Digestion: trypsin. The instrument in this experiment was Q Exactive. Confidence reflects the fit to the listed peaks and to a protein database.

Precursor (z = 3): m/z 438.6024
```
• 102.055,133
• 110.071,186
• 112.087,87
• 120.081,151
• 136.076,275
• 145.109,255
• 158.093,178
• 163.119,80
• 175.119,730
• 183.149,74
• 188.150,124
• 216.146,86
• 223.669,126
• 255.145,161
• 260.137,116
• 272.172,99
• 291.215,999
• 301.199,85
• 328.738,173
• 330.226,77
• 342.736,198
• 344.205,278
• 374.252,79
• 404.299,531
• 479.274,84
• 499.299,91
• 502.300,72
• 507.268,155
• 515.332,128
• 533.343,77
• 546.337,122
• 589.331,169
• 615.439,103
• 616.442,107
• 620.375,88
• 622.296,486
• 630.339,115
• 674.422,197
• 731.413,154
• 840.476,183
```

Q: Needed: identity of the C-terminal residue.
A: That is arginine (R).

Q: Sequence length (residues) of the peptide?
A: The peptide has 9 residues.

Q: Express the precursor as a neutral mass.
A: (m/z − 1.00728) × 3 = 1312.785 Da.

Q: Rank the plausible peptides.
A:
1. [+144.1021]-GK[+144.1021]PLMLNPR (prob. 99%)

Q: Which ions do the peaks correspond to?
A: 175.12 is y1 +R, 272.17 is y2 +P, 499.30 is y4 +LN, 630.34 is y5 +M, 840.48 is y7 +PL, 342.74 is b4^2, 158.09 is y1-NH3, 255.15 is y2-NH3, 112.09 is imm. R-NH3, 145.11 is whole tag

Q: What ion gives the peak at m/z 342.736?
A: m/z 342.736 is identified as b4^2, representing the first 4 residues (GKPL), charge 2+.

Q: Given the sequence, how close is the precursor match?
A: The m/z should be 438.6037 in theory, so the error is -3.0 ppm.

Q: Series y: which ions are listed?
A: y1, y2, y4, y5 and y7.

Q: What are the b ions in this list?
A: b4.